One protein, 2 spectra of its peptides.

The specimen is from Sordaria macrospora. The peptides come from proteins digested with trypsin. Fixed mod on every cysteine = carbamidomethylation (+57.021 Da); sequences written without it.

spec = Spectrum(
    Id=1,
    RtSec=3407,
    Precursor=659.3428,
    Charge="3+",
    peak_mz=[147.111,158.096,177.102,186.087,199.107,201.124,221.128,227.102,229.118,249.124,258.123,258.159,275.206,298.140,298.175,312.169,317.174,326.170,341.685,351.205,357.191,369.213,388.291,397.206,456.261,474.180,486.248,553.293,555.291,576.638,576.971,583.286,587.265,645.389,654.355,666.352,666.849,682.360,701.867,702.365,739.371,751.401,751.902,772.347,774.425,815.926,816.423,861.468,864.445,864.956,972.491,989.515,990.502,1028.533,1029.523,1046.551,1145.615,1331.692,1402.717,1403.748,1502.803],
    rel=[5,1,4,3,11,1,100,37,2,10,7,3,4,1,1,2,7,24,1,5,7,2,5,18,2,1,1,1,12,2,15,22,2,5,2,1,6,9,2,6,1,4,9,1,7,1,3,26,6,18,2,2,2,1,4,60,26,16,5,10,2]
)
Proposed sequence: TFPEVAWVGQSEQELKK
Estimated probability: 99%
Also possible: nothing close
Ions assigned: 221.13 [a2], 1046.55 [y9], 227.10 [int PE], 1145.62 [y10], 861.47 [y7], 326.17 [int PEV], 583.29 [int PEVAW], 397.21 [int PEVA], 1331.69 [y11], 199.11 [int PE-CO], 249.12 [b2], 357.19 [int VAW], 258.12 [int AW], 774.43 [y6], 864.45 [y15^2], 645.39 [y5], 147.11 [y1], 388.29 [y3], 1402.72 [y12], 275.21 [y2], 1029.52 [y9-NH3], 751.40 [y13^2], 186.09 [int GQ], 456.26 [int VAWV], 972.49 [y8-NH3], 701.87 [y12^2], 989.52 [y8], 576.64 [y15^3], 229.12 [int EV], 1028.53 [y9-H2O], 474.18 [int SEQE], 666.35 [y11^2], 815.93 [y14^2], 201.12 [int EV-CO]

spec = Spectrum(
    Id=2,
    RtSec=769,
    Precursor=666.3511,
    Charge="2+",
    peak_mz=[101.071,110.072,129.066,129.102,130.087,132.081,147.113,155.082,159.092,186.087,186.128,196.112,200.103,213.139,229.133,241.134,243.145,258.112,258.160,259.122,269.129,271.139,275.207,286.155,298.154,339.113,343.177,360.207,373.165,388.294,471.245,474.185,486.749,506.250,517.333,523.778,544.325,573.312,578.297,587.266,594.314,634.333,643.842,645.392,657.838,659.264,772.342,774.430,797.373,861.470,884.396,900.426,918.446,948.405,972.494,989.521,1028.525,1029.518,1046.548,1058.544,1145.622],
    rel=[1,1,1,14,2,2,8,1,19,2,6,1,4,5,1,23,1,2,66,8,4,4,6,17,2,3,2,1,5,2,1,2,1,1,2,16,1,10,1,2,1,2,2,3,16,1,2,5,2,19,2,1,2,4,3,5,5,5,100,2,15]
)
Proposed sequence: WVGQSEQELKK
Estimated probability: 99%
Also possible: nothing close
Ions assigned: 1046.55 [y9], 258.16 [a2], 861.47 [y7], 159.09 [Imm-W], 286.16 [b2], 657.84 [prec-NH3^2], 523.78 [y9^2], 1145.62 [y10], 129.10 [y1-H2O], 573.31 [y10^2], 147.11 [y1], 275.21 [y2], 1029.52 [y9-NH3], 989.52 [y8], 1028.53 [y9-H2O], 774.43 [y6], 645.39 [y5], 972.49 [y8-NH3], 186.09 [int GQ], 130.09 [y1-NH3], 474.19 [int SEQE], 343.18 [b3], 388.29 [y3], 517.33 [y4], 101.07 [Imm-Q], 486.75 [y8-NH3^2]

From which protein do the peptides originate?
Dihydrolipoyl dehydrogenase (SMACR_08297, A0A8S8ZJB7).

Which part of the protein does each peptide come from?
TFPEVAWVGQSEQELKK (391-407), WVGQSEQELKK (397-407).

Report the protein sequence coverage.
They cover 3% of the protein, 17 of its 504 residues.